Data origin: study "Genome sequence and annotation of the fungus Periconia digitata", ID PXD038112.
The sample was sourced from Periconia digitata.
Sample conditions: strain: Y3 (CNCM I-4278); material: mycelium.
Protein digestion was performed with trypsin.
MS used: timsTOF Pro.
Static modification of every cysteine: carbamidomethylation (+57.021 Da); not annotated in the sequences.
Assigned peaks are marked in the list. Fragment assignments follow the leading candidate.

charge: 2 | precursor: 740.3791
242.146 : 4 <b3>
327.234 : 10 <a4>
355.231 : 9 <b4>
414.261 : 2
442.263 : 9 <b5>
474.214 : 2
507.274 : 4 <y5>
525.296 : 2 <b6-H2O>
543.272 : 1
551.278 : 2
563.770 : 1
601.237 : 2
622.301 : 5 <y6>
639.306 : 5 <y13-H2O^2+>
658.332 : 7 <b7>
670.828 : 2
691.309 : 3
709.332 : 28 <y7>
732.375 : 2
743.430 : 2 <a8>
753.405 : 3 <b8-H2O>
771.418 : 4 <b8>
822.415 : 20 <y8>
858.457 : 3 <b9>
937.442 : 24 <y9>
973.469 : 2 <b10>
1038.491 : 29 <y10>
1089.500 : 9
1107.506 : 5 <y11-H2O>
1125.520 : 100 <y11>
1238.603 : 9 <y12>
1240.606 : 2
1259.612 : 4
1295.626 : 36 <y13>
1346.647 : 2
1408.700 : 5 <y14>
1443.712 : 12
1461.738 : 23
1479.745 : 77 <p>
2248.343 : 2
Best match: ALGISTDISDSSSVK (prob. 0.99)
Mods: none | Chemical formula: C61H106N16O26 | Precursor error: -1.9 ppm | Bond coverage: 10 of 14 | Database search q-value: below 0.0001 | Source protein: NAD(P)-binding protein (PDIGIT_LOCUS842, A0A9W4XDG4) | Protein's organism: Periconia digitata | Precursor neutral mass: 1478.744 Da